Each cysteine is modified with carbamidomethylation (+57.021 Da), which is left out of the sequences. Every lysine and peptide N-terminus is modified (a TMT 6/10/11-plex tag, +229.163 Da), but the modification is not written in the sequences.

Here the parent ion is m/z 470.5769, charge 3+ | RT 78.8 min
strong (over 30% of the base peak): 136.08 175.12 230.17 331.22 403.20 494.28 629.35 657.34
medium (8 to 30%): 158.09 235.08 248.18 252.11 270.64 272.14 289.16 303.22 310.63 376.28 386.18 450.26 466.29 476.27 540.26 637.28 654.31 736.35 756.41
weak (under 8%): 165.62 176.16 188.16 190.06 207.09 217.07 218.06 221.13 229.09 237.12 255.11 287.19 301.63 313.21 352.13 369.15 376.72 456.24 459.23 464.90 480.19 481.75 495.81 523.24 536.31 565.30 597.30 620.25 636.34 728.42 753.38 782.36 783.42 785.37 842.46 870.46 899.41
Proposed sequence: TYYVNHNNR (very high, 99%)
Molecular formula: C59[13C]4H93N18[15N]O18 | Calculated monoisotopic mass: 1408.7051 Da | Mass error: +2.7 ppm | Matched intensity: 81% | Bonds covered: 8 of 8 | From protein: E3 ubiquitin-protein ligase NEDD4-like (NEDD4L, Q96PU5) | Protein's organism: Homo sapiens | Neutral mass: 1408.709 Da | Order taken from the database: none
What each peak is: y1 (175.12), y2 (289.16), y3 (403.20), y4 (540.26), y4(2+) (270.64), y5 (654.31), y6 (753.38), b1 (331.22), b2 (494.28), b3 (657.34), b4 (756.41), b5 (870.46), y1-17 (158.09), y2-17 (272.14), y3-17 (386.18), y4-17 (523.24), y5-17 (637.28), y6-17 (736.35), y7-17 (899.41), b2-18 (476.27), a1 (303.22), a2 (466.29), a3 (629.35), a4 (728.42), a5 (842.46), precursor-17(3+) (464.90), int NN (229.09), int NH (252.11), int NHNN (480.19), immonium Y (136.08), whole tag (230.17)

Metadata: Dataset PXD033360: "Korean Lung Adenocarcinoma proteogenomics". The sample was sourced from Homo sapiens. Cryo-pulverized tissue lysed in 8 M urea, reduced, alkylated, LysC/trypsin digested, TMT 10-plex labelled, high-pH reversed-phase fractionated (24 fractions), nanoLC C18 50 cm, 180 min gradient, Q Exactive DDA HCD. The enzyme used for digestion was trypsin. Note that the data were acquired on Q Exactive with HCD fragmentation.